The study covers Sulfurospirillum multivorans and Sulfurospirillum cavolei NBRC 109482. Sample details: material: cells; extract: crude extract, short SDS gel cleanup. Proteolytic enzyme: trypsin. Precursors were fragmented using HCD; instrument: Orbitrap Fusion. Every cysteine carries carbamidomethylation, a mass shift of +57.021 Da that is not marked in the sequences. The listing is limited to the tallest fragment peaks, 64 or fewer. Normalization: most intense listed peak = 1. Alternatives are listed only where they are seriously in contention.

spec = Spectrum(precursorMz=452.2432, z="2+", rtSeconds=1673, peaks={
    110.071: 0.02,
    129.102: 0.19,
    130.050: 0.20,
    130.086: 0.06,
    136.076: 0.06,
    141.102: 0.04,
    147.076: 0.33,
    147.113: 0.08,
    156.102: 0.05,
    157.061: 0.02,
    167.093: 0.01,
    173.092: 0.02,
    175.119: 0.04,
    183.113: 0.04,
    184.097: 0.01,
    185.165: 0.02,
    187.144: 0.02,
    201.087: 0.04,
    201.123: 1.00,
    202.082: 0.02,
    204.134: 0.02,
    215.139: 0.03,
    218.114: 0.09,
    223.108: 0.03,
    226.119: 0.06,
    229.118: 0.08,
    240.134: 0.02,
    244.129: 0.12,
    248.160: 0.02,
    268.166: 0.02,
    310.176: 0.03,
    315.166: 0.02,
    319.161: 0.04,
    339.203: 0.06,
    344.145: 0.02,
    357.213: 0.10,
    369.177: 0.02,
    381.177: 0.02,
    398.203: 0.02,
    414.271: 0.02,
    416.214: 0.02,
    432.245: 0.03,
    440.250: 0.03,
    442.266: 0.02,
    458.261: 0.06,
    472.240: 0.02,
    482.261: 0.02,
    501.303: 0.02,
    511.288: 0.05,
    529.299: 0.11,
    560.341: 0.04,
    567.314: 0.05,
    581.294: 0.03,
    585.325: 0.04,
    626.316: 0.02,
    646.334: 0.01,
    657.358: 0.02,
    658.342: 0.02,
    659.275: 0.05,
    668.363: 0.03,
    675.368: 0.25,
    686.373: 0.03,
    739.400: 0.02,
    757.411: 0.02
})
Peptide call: DIDKITAQ, probability 99%
Mods: none
Formula: C38H66N10O15
Calculated monoisotopic mass: 902.4709 Da
Precursor mass error: +1.0 ppm
Share of listed intensity explained: 67%
Bonds covered: 6 of 7
Protein match: Periplasmic thioredoxin (SMUL_2267, A0AA86AMG2)
Position in protein: 184-191
Protein's organism: Sulfurospirillum multivorans
Neutral mass: 902.472 Da
Peaks accounted for: 130.050 (y1-NH3+), 147.076 (y1+), 173.092 (TA internal), 187.144 (IT-CO internal), 201.087 (y2-NH3+), 201.123 (a2+), 215.139 (IT internal), 218.114 (y2+), 229.118 (b2+), 244.129 (DK internal), 319.161 (y3+), 344.145 (b3+), 357.213 (IDK internal), 414.271 (KITA internal), 432.245 (y4+), 458.261 (DKIT internal), 472.240 (b4+), 560.341 (y5+), 567.314 (b5-H2O+), 585.325 (b5+), 657.358 (y6-H2O+), 658.342 (y6-NH3+), 668.363 (b6-H2O+), 675.368 (y6+), 686.373 (b6+), 739.400 (b7-H2O+), 757.411 (b7+)